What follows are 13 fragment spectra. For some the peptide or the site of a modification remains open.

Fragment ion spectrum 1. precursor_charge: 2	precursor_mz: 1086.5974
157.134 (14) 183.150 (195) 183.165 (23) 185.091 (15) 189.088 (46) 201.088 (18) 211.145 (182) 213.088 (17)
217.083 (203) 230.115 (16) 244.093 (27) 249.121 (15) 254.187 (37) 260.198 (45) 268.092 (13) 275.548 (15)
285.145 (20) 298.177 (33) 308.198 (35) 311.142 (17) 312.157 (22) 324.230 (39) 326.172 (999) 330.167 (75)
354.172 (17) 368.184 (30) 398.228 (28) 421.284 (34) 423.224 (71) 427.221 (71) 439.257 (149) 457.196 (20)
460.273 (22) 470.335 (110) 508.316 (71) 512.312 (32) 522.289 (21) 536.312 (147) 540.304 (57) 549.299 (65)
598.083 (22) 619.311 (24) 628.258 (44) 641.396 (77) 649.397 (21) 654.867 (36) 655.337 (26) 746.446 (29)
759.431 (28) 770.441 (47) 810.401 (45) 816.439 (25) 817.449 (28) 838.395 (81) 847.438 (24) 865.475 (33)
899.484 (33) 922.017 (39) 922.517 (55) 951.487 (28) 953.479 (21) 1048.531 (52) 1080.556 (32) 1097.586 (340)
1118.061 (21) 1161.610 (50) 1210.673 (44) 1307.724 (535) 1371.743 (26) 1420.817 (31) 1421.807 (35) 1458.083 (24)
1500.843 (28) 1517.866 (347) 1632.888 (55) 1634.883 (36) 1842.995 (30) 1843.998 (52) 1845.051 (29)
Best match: unknown

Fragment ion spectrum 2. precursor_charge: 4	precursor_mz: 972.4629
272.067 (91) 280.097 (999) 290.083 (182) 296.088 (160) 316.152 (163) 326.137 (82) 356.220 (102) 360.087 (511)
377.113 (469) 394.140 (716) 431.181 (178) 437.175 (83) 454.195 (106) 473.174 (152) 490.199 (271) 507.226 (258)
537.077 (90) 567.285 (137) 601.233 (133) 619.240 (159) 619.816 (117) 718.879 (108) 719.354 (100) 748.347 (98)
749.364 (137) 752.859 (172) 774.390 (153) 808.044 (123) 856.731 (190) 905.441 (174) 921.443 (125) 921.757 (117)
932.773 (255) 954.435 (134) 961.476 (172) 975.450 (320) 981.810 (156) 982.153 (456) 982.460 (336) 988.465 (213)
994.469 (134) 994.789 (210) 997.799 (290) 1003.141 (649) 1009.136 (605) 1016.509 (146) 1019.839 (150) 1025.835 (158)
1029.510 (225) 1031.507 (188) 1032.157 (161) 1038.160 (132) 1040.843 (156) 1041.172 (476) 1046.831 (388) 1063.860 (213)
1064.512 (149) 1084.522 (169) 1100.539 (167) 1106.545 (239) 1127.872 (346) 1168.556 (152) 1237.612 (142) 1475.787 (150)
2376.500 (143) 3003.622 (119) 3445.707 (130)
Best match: SIDDLEEKVAHAKEENLSMHQM(diox)LDQTLLELNNM(ox) - 0.45; SIDDLEEKVAHAKEENLSM(diox)HQMLDQTLLELNNM(ox) - 0.35
Fragment annotation, assuming the first: 280.097 y2, 316.152 b3, 356.220 int(LLE), 377.113 y3-NH3, 394.140 y3, 431.181 b4, 490.199 y4-NH3, 507.226 y4, 619.240 y5-NH3, 718.879 b13++, 749.364 y6, 774.390 b14-H2O++, 856.731 b22+++, 932.773 b24+++, 961.476 b17++, 975.450 b25+++, 1009.136 b26+++, 1029.510 b9, 1046.831 b27+++, 1084.522 b28+++, 1100.539 b10, 1237.612 b11

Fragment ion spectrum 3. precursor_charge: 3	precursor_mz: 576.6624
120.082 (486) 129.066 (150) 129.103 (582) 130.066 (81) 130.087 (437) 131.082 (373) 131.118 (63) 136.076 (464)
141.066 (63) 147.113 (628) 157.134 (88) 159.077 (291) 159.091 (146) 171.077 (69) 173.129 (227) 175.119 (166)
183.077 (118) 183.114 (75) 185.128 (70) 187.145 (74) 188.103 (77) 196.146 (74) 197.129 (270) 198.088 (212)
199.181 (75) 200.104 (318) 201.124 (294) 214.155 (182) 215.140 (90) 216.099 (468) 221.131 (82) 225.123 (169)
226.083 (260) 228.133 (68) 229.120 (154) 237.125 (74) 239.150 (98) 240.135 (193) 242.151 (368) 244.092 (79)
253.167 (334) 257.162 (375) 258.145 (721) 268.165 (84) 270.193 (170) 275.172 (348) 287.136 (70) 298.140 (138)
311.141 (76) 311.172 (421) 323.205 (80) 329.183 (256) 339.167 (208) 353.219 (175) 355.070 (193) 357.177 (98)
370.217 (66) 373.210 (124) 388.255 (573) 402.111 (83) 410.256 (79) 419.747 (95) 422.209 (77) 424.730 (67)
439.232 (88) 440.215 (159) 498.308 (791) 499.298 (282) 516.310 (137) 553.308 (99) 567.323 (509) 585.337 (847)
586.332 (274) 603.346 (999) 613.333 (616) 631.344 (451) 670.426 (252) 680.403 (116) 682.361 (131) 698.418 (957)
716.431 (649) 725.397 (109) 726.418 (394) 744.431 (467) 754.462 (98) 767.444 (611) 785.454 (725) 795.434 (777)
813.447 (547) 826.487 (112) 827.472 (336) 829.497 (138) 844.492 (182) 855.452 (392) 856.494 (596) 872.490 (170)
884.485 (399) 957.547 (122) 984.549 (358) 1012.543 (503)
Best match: unidentified

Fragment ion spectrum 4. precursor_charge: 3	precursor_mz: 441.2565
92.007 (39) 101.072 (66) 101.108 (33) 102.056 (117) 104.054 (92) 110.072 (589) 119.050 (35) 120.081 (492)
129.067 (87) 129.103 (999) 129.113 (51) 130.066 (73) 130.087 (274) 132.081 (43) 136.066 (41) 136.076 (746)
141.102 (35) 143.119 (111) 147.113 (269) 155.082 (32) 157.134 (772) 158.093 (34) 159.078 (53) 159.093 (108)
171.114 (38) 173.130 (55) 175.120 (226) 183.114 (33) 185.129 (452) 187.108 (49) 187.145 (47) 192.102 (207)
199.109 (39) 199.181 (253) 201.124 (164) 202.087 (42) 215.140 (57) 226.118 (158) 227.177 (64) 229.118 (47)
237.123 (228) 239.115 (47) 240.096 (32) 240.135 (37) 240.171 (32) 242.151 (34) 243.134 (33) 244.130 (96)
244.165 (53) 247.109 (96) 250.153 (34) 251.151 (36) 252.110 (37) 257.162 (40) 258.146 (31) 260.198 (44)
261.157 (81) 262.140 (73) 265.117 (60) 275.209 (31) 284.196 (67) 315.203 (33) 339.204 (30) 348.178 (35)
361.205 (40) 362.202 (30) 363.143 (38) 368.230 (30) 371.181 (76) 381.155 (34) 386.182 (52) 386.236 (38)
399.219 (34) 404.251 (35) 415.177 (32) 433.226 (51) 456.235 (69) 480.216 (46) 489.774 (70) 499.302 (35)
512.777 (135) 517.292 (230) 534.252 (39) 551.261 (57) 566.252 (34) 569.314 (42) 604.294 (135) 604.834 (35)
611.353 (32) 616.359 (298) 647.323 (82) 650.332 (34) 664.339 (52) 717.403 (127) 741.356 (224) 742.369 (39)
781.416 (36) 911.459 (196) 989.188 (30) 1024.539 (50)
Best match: LAILGIHNEVS(fo)K - 0.90
Fragment annotation: 101.108 imm K, 102.056 imm E, 110.072 imm H, 129.103 y1-H2O, 130.087 y1-NH3, 147.113 y1, 157.134 a2, 185.129 b2, 244.130 y2-H2O, 262.140 y2, 284.196 int(ILG), 361.205 y3, 363.143 int(HNE-H2O), 371.181 y6++, 381.155 int(HNE), 456.235 y8++, 512.777 y9++, 569.314 y10++, 604.294 y5, 604.834 y11++, 741.356 y6, 911.459 y8, 1024.539 y9

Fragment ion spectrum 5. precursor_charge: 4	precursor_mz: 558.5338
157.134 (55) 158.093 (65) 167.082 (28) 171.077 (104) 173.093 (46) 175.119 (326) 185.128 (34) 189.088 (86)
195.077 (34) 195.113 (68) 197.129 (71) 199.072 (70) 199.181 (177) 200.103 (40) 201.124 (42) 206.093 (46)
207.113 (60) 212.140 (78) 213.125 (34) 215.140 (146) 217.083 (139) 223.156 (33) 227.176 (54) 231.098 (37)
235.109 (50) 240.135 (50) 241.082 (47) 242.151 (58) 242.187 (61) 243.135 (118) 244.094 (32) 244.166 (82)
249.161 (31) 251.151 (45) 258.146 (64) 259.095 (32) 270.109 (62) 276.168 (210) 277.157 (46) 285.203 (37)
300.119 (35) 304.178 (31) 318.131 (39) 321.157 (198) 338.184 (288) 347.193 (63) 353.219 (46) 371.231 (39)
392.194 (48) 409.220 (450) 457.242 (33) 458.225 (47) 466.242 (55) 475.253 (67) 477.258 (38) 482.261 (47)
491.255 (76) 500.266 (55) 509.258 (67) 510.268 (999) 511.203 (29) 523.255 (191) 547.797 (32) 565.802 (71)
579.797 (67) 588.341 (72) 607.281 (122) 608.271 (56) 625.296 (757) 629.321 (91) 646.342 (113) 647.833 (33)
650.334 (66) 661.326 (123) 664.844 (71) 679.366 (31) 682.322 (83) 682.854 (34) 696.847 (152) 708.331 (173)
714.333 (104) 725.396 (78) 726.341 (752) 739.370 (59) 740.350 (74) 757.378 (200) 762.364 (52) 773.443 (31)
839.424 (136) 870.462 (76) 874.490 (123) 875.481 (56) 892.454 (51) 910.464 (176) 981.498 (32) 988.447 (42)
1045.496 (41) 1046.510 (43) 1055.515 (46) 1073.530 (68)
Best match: KRH(ox)EM(ox)PPHIYAITDTAYR - 0.35; KRHEM(ox)P(ox)PHIYAITDTAYR - 0.15; KRHEM(ox)PP(ox)HIYAITDTAYR - 0.15
Fragment annotation, assuming the first: 157.134 int(AI-CO), 158.093 y1-NH3, 173.093 int(TA), 175.119 y1, 185.128 int(AI), 189.088 int(TD-CO), 195.113 int(PP), 197.129 int(IT-H2O), 199.072 int(TD-H2O), 207.113 int(YA-CO), 215.140 int(IT), 217.083 int(TD), 223.156 int(HI-CO), 235.109 int(YA), 249.161 int(IY-CO), 251.151 int(HI), 277.157 int(IY), 285.203 b2, 300.119 int(TDT-H2O), 318.131 int(TDT), 321.157 y2-NH3, 338.184 y2, 392.194 y3-NH3, 409.220 y3, 510.268 y4, 523.255 b8++, 579.797 b9++, 607.281 y5-H2O, 608.271 y5-NH3, 625.296 y5, 650.334 b5-CH4SO, 661.326 b10++, 696.847 b11++, 708.331 y6-H2O, 714.333 b5, 726.341 y6, 839.424 y7, 892.454 y8-H2O, 910.464 y8, 981.498 b8-CH4SO, 1045.496 b8, 1055.515 y9-H2O, 1073.530 y9

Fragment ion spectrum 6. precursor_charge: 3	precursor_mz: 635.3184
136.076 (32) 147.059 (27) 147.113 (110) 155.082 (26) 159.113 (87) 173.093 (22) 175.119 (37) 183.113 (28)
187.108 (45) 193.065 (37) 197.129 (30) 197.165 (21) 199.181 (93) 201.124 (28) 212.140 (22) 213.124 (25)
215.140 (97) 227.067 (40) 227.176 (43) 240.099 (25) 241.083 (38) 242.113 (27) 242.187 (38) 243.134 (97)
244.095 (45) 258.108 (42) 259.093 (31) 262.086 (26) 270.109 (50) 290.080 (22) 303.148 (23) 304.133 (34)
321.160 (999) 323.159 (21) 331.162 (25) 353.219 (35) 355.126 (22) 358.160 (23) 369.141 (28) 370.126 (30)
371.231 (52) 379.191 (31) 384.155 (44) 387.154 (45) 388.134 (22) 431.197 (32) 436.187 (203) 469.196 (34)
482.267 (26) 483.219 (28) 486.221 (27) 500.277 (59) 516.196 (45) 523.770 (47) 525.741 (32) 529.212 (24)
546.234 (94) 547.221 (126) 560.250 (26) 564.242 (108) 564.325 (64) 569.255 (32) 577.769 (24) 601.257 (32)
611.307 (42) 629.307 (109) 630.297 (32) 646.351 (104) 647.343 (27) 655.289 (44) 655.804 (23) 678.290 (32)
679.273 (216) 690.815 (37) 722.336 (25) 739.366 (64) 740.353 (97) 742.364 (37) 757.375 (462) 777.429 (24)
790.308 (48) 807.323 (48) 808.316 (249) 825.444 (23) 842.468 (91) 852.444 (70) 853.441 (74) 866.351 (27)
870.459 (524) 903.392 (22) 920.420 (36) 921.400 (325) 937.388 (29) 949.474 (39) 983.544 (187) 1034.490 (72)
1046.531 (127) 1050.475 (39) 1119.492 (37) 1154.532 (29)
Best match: KLEEEQIILEDQN(deam)C(pam)K - 0.99
Fragment annotation: 147.113 y1, 199.181 int(II-CO), 215.140 int(LE-CO), 227.176 int(II), 240.099 int(EQ-H2O), 241.083 int(EE-H2O), 242.187 b2, 243.134 int(LE), 244.095 int(DQ), 258.108 int(EQ), 259.093 int(EE), 262.086 int(N(deam)C(pam)-CO), 290.080 int(N(deam)C(pam)), 303.148 y2-H2O, 304.133 y2-NH3, 321.160 y2, 353.219 b3-H2O, 358.160 int(LED), 369.141 int(EEQ-H2O), 370.126 int(EEE-H2O), 371.231 b3, 379.191 b6++, 387.154 int(EEQ), 388.134 int(EEE), 436.187 y3, 482.267 b4-H2O, 486.221 int(LEDQ), 500.277 b4, 516.196 int(EEEQ), 546.234 y4-H2O, 547.221 y4-NH3, 564.242 y4, 611.307 b5-H2O, 679.273 y5, 739.366 b6-H2O, 740.353 b6-NH3, 757.375 b6, 790.308 y6-H2O, 808.316 y6, 842.468 a7, 852.444 b7-H2O, 853.441 b7-H2O iso1, 870.459 b7, 903.392 y7-H2O, 921.400 y7, 983.544 b8, 1034.490 y8

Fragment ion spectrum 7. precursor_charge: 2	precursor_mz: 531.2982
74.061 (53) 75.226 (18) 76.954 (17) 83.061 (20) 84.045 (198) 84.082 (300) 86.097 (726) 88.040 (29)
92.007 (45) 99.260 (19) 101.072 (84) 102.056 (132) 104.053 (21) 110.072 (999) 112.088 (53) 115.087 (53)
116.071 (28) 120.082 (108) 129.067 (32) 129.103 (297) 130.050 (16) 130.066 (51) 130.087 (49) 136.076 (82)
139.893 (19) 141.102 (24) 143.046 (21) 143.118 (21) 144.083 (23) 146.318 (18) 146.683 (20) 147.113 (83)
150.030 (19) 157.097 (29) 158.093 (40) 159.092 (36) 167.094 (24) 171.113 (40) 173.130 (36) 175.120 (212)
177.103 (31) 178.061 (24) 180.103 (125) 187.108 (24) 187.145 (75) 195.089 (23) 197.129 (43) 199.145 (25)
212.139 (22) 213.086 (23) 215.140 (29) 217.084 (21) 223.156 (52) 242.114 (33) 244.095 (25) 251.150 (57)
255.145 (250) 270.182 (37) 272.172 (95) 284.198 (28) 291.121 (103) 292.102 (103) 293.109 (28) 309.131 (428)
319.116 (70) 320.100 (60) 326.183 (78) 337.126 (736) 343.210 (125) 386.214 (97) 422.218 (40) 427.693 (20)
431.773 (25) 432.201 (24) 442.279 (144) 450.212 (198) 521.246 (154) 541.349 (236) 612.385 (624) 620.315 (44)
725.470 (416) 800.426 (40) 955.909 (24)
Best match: (fo)-NGHLAVVAPR - 0.90
Fragment annotation: 86.097 imm L/I, 110.072 imm H, 112.088 imm R-NH3, 143.046 b1, 143.118 int(AV-CO), 158.093 y1-NH3, 167.094 int(GH-CO), 171.113 int(AV), 175.120 y1, 195.089 int(GH), 199.145 int(VV), 223.156 int(HL-CO), 251.150 int(HL), 255.145 y2-NH3, 270.182 int(AVV), 272.172 y2, 284.198 int(LAV), 309.131 a3, 319.116 b3-H2O, 320.100 b3-NH3, 326.183 y3-NH3, 337.126 b3, 343.210 y3, 422.218 a4, 431.773 y8++, 432.201 b4-H2O, 442.279 y4, 450.212 b4, 521.246 b5, 541.349 y5, 612.385 y6, 620.315 b6, 725.470 y7

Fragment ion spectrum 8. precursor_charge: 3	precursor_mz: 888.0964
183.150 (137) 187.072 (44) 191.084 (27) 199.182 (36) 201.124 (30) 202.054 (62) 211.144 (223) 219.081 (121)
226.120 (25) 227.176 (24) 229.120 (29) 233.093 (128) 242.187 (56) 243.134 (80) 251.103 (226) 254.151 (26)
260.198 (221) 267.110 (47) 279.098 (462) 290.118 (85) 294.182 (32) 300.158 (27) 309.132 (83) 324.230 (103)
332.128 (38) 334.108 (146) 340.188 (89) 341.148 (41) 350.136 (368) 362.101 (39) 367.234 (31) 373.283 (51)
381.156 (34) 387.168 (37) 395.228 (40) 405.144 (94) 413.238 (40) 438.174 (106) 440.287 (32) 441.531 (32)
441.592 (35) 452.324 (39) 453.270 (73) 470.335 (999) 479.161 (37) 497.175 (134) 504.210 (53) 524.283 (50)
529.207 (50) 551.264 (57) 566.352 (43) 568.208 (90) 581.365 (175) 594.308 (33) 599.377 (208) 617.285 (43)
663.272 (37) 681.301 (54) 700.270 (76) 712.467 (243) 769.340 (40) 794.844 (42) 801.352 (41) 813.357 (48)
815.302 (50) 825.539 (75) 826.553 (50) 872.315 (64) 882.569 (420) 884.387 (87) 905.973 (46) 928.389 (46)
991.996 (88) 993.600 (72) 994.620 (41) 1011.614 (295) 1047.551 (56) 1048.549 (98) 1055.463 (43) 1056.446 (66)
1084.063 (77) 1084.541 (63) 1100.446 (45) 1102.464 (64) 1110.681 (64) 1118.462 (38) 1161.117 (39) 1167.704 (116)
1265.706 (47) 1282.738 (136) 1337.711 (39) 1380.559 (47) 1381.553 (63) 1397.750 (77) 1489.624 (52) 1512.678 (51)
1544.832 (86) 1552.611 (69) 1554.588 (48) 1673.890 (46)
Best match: YDAM(ox)ALGNHEFDN(deam)GVEGLIEPLLK - 0.99
Fragment annotation: 183.150 int(PL-CO), 187.072 int(DA), 191.084 int(AM(ox)-CO), 199.182 int(LI-CO), 201.124 int(VE-CO), 211.144 int(PL), 219.081 int(AM(ox)), 227.176 int(LI), 229.120 int(VE), 242.187 y2-H2O, 243.134 int(IE), 251.103 a2, 260.198 y2, 267.110 int(HE), 279.098 b2, 290.118 int(AM(ox)A), 300.158 int(EGL), 309.132 int(GNH), 324.230 int(PLL), 332.128 b3-H2O, 334.108 int(DAM(ox)), 340.188 int(IEP), 350.136 b3, 373.283 y3, 381.156 int(NHE), 405.144 int(DAM(ox)A), 413.238 int(EGLI), 438.174 int(GNHE), 452.324 y4-H2O, 453.270 int(LIEP), 470.335 y4, 479.161 b4-H2O, 497.175 b4, 504.210 b5-CH4SO, 529.207 int(HEFD), 568.208 b5, 581.365 y5-H2O, 599.377 y5, 681.301 b6, 712.467 y6, 825.539 y7, 882.569 y8, 905.973 y16++, 993.600 y9-H2O, 1011.614 y9, 1100.446 b10-H2O, 1110.681 y10, 1118.462 b10, 1167.704 y11, 1265.706 y12-NH3, 1282.738 y12, 1380.559 b12, 1381.553 b12 iso1, 1397.750 y13, 1544.832 y14, 1552.611 b14, 1673.890 y15

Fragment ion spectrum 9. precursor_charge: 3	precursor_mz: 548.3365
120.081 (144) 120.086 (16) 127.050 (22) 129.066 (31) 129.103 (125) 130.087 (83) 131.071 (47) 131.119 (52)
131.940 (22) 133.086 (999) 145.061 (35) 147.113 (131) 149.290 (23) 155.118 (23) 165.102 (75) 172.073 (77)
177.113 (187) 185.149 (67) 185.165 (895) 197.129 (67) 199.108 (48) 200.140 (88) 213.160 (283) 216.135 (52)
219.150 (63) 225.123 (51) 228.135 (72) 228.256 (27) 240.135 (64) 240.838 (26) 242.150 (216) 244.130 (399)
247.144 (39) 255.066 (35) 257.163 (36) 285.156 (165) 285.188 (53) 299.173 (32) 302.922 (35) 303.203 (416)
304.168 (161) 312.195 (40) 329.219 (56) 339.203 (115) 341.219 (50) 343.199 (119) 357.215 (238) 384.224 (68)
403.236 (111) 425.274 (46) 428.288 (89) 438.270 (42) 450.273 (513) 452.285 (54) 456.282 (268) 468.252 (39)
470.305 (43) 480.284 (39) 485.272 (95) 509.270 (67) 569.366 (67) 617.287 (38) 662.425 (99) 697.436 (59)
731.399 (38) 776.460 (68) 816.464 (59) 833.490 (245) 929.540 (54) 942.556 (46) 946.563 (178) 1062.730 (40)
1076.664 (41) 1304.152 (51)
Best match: VISGVLQLGNIVFK(fo)K - 0.90
Fragment annotation: 120.081 imm F, 127.050 int(SG-H2O), 129.103 y1-H2O, 130.087 y1-NH3, 145.061 int(SG), 147.113 y1, 172.073 int(GN), 185.165 a2, 200.140 int(NI-CO), 213.160 b2, 219.150 int(VF-CO), 228.135 int(NI), 242.150 int(LQ), 244.130 int(SGV), 247.144 int(VF), 285.156 int(LGN), 299.173 int(QLG), 303.203 y2, 304.168 int(FK(fo)), 329.219 a4, 339.203 b4-H2O, 341.219 int(VLQ), 357.215 b4, 384.224 int(GNIV), 403.236 int(VFK(fo)), 428.288 a5, 438.270 b5-H2O, 450.273 y3, 456.282 b5, 569.366 b6, 662.425 y5, 816.464 y7-NH3, 833.490 y7, 929.540 y8-NH3

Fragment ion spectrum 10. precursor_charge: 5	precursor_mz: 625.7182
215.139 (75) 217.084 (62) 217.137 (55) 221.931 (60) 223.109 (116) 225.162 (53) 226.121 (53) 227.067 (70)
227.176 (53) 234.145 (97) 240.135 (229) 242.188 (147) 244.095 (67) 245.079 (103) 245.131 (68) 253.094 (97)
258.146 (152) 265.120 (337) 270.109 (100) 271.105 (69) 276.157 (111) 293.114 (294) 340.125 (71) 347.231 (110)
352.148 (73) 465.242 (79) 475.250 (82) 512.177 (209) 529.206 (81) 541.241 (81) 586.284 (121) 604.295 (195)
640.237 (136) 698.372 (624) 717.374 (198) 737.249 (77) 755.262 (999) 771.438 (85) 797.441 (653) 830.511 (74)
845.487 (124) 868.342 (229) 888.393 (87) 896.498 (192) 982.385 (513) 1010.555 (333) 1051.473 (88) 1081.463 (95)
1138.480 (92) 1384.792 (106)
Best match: HDSGDQDINVVSTYISKMKVIYPAVEGR picked at isotope +3 - 0.80
Fragment annotation: 253.094 b2, 340.125 b3, 512.177 b5, 541.241 b10++, 640.237 b6, 737.249 b7-H2O, 755.262 b7, 868.342 b8, 982.385 b9, 1081.463 b10

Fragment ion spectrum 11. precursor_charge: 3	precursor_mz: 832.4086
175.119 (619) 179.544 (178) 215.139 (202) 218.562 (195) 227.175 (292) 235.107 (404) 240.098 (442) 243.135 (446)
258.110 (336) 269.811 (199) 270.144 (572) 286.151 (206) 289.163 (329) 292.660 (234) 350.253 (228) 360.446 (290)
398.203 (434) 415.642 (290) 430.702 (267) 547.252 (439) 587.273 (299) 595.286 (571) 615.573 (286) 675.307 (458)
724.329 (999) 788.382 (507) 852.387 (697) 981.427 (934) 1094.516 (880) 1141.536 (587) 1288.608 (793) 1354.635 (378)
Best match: (fo)-LQQLFNHTMFILEQEEYQR - 0.85
Fragment annotation: 175.119 y1, 215.139 int(LE-CO), 227.175 int(IL), 240.098 int(EQ-H2O), 243.135 int(LE), 258.110 int(EQ), 270.144 b2, 286.151 y2-NH3, 398.203 b3, 595.286 y4, 724.329 y5, 852.387 y6, 981.427 y7, 1094.516 y8, 1141.536 b9, 1288.608 b10

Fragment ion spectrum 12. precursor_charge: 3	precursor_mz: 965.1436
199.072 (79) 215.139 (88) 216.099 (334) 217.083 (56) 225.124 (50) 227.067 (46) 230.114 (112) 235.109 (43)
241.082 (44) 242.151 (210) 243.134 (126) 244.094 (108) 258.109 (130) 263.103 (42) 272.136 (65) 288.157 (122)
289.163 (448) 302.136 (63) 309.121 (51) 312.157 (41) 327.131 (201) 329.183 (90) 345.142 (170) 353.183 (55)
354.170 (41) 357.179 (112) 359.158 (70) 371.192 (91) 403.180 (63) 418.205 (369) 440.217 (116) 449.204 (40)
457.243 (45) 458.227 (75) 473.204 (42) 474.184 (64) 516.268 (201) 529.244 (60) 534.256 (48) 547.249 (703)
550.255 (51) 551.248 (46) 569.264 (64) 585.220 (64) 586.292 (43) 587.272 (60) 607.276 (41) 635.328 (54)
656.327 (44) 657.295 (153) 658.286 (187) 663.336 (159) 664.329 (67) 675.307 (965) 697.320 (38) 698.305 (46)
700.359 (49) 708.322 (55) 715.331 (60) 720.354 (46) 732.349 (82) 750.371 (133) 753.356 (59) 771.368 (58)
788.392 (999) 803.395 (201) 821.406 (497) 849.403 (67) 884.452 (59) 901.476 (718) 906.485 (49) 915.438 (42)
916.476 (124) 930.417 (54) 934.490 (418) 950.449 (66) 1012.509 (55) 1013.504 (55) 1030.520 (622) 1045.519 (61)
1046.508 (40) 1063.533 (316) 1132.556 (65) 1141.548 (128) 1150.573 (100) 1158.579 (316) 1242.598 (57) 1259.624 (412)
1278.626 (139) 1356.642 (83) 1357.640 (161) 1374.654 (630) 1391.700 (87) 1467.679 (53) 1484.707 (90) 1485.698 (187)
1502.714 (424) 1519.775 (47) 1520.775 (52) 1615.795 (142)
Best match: LTK(cm)DFSALESQLQDTQELLQEENR - 0.70
Fragment annotation: 199.072 int(ES-H2O), 215.139 b2, 216.099 int(SQ), 217.083 int(ES), 225.124 int(LE-H2O), 230.114 int(TQ), 235.109 int(FS), 242.151 int(QL), 243.134 int(LE), 244.094 int(QD), 258.109 int(QE), 263.103 int(DF), 272.136 y2-NH3, 288.157 int(TK(cm)), 289.163 y2, 302.136 int(K(cm)D), 327.131 int(ESQ-H2O), 329.183 int(SQL), 345.142 int(ESQ), 353.183 int(QEL-H2O), 357.179 int(LQD), 359.158 int(TQE), 371.192 int(QEL), 418.205 y3, 449.204 int(K(cm)DF), 457.243 int(SQLQ), 458.227 int(LESQ), 473.204 int(QDTQ), 474.184 int(DTQE), 516.268 b4, 547.249 y4, 550.255 int(TK(cm)DF), 657.295 y5-H2O, 658.286 y5-NH3, 663.336 b5, 675.307 y5, 750.371 b6, 771.368 y6-NH3, 788.392 y6, 803.395 b7-H2O, 821.406 b7, 884.452 y7-NH3, 901.476 y7, 916.476 b8-H2O, 934.490 b8, 1012.509 y8-H2O, 1013.504 y8-H2O iso1, 1030.520 y8, 1045.519 b9-H2O, 1046.508 b9-NH3, 1063.533 b9, 1132.556 b10-H2O, 1141.548 y9-NH3, 1150.573 b10, 1158.579 y9, 1242.598 y10-NH3, 1259.624 y10, 1278.626 b11, 1356.642 y11-H2O, 1374.654 y11, 1391.700 b12, 1484.707 y12-H2O, 1485.698 y12-NH3, 1502.714 y12, 1519.775 b13, 1520.775 b13 iso1, 1615.795 y13

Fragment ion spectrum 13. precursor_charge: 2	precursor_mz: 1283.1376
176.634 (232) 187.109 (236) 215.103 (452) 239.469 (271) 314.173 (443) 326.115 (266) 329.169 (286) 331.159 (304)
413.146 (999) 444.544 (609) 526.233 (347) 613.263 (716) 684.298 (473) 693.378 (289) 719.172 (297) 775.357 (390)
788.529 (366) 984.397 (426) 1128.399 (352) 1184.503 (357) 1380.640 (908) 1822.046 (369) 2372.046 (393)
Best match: DVVMTQTPLSLPVSLGDQASISC(triox)R - 0.40
Fragment annotation: 187.109 a2, 215.103 b2, 314.173 b3, 326.115 y2, 331.159 int(TQT), 413.146 y3, 526.233 y4, 613.263 y5, 684.298 y6, 775.357 b7, 984.397 y9, 1184.503 y11, 1380.640 y13

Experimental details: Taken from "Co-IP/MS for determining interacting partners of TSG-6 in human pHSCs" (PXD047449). Organism of origin: Homo sapiens. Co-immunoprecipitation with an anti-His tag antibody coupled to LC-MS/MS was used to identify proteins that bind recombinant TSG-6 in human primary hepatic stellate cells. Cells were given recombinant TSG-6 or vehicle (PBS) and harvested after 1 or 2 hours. Conditions of this sample: material: primary hepatic stellate cells; treatment: vehicle (PBS); time: 1 h; extract: anti-His tag co-immunoprecipitation. The digesting enzyme was trypsin. Instrument and fragmentation method: Orbitrap Fusion, HCD.